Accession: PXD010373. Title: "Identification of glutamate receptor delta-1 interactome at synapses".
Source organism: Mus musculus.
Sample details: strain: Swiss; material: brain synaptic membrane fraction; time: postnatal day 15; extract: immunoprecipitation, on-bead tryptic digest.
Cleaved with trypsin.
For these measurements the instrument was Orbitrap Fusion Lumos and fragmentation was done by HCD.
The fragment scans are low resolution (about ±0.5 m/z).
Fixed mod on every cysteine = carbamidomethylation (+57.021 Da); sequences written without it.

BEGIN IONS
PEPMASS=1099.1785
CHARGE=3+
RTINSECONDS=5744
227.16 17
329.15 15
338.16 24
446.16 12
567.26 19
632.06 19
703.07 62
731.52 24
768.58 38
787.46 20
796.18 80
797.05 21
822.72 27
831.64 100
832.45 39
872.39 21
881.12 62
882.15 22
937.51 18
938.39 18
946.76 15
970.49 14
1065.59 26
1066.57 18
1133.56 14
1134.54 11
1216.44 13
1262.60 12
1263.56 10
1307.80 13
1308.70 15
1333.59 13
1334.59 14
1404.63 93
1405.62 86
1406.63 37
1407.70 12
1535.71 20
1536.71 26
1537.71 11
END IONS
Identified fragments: 338.16 = y2; 227.16 = y3++; 567.26 = y4; 937.51 = y7; 1065.59 = y8; 1404.63 = y11; 703.07 = y11++; 1535.71 = y12; 768.58 = y12++; 446.16 = b4; 970.49 = b9; 1133.56 = b10; 1262.60 = b11; 632.06 = b11++; 1333.59 = b12; 731.52 = b13++; 796.18 = b14++; 831.64 = b15++; 881.12 = b16++; 946.76 = b17++; 1308.70 = b23++; 872.39 = b16-NH3++ or b16-H2O++; 1066.57 = y8 isotope; 1134.54 = b10 isotope; 1263.56 = b11 isotope; 1405.62 = y11 isotope
Sequences that fit:
1) NSEDPRSALYEAQEAVMPEIQEQINDYR (confidence 99%)
Molecular formula: C139H215N39O52S; Share of listed intensity explained: 75%; Cleavages seen: 16 of 27; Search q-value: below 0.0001; Protein: Rho guanine nucleotide exchange factor 11 (Arhgef11, Q68FM7); Location: 433-460; Species: Mus musculus; Residues whose order the peaks leave open: N1-D4, P5-L9, P18-I20, E22-Q23, Y27-R28